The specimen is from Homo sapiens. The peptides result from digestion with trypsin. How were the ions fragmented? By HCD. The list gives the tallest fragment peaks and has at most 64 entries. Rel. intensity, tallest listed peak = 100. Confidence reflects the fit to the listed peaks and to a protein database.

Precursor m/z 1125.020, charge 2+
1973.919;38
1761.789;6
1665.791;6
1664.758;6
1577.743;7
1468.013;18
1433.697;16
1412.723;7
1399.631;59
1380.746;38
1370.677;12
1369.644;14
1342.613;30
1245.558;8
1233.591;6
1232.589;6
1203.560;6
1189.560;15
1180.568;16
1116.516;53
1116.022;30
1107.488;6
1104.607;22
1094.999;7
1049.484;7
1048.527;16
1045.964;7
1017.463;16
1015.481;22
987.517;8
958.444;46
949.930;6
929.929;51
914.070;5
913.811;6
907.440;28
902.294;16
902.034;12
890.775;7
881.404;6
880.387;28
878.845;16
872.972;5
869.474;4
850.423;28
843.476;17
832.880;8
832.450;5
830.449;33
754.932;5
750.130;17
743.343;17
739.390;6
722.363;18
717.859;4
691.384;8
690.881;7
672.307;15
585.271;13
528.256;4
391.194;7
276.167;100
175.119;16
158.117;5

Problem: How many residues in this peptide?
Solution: 21 residues long.

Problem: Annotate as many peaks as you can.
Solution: 175.119 y1 | 276.167 y2 | 528.256 y4 | 585.271 y5 | 672.307 y6 | 743.343 y7 | 1017.463 y9 | 1245.558 y11 | 1342.613 y12 | 1399.631 y13 | 1761.789 y16 | 881.404 y16^2 | 958.444 y18^2 | 391.194 b4 | 722.363 b7 | 850.423 b8 | 907.440 b9 | 1232.589 b12 | 1369.644 b13 | 1577.743 b15 | 1664.758 b16 | 832.880 b16^2 | 929.929 b18^2 | 949.930 y18-NH3^2 | 1116.022 precursor-H2O^2 | 1116.516 precursor-NH3^2 | 1233.591 b12 M+1

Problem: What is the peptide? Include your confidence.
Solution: GYLGPPHQGPPMHHASGHDTR (99%)

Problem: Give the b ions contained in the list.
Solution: b4, b7, b8, b9, b12, b13, b15, b16 and b18.

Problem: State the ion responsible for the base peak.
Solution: The ion y2 gives the peak at m/z 276.167; it corresponds to the last 2 residues (TR), charge 1+.

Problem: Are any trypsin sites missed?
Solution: Missed sites: 0.